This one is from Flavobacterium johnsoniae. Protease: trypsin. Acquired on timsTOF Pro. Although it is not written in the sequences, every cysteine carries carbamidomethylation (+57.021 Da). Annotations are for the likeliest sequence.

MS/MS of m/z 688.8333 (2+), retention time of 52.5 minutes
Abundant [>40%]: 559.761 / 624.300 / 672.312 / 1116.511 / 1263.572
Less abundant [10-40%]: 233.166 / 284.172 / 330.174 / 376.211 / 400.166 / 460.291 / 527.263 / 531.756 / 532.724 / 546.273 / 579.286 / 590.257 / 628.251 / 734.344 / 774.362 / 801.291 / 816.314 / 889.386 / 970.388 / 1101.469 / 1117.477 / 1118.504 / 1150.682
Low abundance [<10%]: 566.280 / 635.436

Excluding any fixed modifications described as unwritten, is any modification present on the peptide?
No, none.

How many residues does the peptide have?
Length: 12 residues.

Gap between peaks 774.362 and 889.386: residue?
The match is aspartate (D): gap 115.024, residue mass 115.027.

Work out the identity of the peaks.
- 284.17: y(2) +HK
- 546.27: y(4) +FD
- 774.36: y(6) +NN
- 889.39: y(7) +D
- 1116.51: y(10) +GGL
- 1263.57: y(11) +F
- 233.17: a(2)
- 400.17: internal-FDH

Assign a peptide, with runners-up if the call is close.
LFGGLDNNFDHK
Probability correct: 99%

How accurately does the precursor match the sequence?
That is an error of 0.0 ppm, since the calculated m/z is 688.8333.

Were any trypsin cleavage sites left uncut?
Zero.

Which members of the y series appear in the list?
y2, y4, y6, y7, y10 and y11.

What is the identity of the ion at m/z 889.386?
Ion y(7) is the peak at m/z 889.386: the last 7 residues (DNNFDHK), charge 1+.